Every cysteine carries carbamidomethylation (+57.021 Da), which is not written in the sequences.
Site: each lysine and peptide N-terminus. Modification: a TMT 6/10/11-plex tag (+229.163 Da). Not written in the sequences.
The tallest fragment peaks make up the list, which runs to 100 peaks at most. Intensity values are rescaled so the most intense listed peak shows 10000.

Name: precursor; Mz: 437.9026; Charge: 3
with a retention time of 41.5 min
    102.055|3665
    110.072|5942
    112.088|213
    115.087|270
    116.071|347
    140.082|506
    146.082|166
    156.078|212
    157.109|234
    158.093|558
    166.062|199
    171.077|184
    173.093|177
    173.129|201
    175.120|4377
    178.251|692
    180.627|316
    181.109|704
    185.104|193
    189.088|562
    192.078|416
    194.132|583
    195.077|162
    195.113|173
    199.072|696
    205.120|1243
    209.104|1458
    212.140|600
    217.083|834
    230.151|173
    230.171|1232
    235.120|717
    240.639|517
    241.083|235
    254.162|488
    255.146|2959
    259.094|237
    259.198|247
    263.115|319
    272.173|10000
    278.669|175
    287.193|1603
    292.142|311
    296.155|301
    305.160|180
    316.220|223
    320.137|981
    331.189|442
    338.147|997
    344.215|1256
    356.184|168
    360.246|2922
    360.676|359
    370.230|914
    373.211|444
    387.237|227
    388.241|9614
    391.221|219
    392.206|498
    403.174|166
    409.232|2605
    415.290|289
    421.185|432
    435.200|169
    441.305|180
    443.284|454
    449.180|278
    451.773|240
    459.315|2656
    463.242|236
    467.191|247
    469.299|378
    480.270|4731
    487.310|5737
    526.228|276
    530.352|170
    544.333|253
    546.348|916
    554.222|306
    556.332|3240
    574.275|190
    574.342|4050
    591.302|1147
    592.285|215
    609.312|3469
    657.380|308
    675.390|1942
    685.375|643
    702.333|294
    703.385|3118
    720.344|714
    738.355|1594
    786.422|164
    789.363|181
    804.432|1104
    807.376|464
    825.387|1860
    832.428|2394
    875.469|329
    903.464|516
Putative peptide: GTVSEQ[Deamidated]AHPR
Assignment confidence: secure, 99%
Close rivals: none close
Precursor error: +5.9 ppm | Cleavages seen: 9 of 9 | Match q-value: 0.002 | From protein: C_GCAxxG_C_C family protein (Dhaf_3143, B8G0A5) | Taxon: Desulfitobacterium hafniense | Residues whose order the peaks leave open: none
Ion assignments:
- y1, 175.120
- y2, 272.173
- y3, 409.232
- y3^2, 205.120
- y4, 480.270
- y4^2, 240.639
- y5, 609.312
- y5^2, 305.160
- y6, 738.355
- y7, 825.387
- b1, 287.193
- b2, 388.241
- b3, 487.310
- b4, 574.342
- b5, 703.385
- b6, 832.428
- b7, 903.464
- y1-18, 157.109
- y1-17, 158.093
- y2-18, 254.162
- y2-17, 255.146
- y3-18, 391.221
- y3-17, 392.206
- y4-17, 463.242
- y5-17, 592.285
- y6-18, 720.344
- y6-18^2, 360.676
- y7-18, 807.376
- b2-18, 370.230
- b3-18, 469.299
- b4-18, 556.332
- b5-18, 685.375
- a1, 259.198
- a2, 360.246
- a3, 459.315
- a4, 546.348
- a5, 675.390
- a6, 804.432
- a7, 875.469
- internal-AH-28, 181.109
- internal-SE-28, 189.088
- internal-SE-18, 199.072
- internal-AH, 209.104
- internal-SE, 217.083
- internal-HP, 235.120
- internal-EQ[Deamidated]-18, 241.083
- internal-EQ[Deamidated], 259.094
- internal-Q[Deamidated]AH, 338.147
- internal-Q[Deamidated]AHP, 435.200
- internal-EQ[Deamidated]AH, 467.191
- imm(E), 102.055
- imm(H), 110.072
- imm(R-17), 112.088
- cleaved tag, 230.171

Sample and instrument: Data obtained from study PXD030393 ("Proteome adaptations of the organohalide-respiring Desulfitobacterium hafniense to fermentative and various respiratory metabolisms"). Sample species: Desulfitobacterium hafniense DCB-2. Sample conditions: strain: DCB-2; material: cells; extract: OFF-Gel peptide fraction; fraction: 05. Protein digestion was performed with trypsin. Mass spectrometer: Orbitrap Fusion Lumos. Fragmentation method: HCD.